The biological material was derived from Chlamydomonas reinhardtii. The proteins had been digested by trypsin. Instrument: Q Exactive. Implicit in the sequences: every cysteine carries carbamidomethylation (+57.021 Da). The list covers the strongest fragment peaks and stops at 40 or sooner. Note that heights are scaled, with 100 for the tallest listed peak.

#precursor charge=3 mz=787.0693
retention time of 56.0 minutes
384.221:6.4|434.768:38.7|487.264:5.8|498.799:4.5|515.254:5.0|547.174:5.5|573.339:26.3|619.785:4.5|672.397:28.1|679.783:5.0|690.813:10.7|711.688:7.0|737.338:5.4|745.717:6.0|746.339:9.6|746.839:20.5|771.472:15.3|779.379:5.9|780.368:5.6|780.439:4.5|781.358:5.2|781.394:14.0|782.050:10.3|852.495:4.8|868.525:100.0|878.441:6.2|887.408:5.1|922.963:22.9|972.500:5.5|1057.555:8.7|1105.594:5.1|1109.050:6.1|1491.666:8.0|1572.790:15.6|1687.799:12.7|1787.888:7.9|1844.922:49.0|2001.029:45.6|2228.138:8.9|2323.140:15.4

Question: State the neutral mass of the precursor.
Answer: M = (m/z − 1.00728) × 3 = 2358.186 Da.

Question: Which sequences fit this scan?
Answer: MNLGVGAYRDDNGQPVVLDAVR
Assignment confidence: 99%
Lower-ranked matches: none

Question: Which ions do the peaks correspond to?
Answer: 868.53 (y_8), 1844.92 (y_17), 2001.03 (y_19), 434.77 (y_8(2+)), 672.40 (y_6), 573.34 (y_5), 922.96 (y_17(2+)), 771.47 (y_7), 781.39 (precursor-NH3(3+)), 1687.80 (b_16), 746.34 (b_14(2+)), 2228.14 (y_21), 1057.56 (y_20(2+)), 1491.67 (b_14), 1787.89 (y_16), 972.50 (y_18(2+)), 737.34 (b_14-H2O(2+)), 498.80 (y_9(2+))

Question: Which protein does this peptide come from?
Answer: Aspartate aminotransferase (CHLRE_06g257950v5, A0A2K3DMH6), residues 66 to 87.

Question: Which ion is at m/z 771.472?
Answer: The signal at m/z 771.472 corresponds to y_7, namely the last 7 residues (VVLDAVR), charge 1+.

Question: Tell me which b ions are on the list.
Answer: b14 and b16.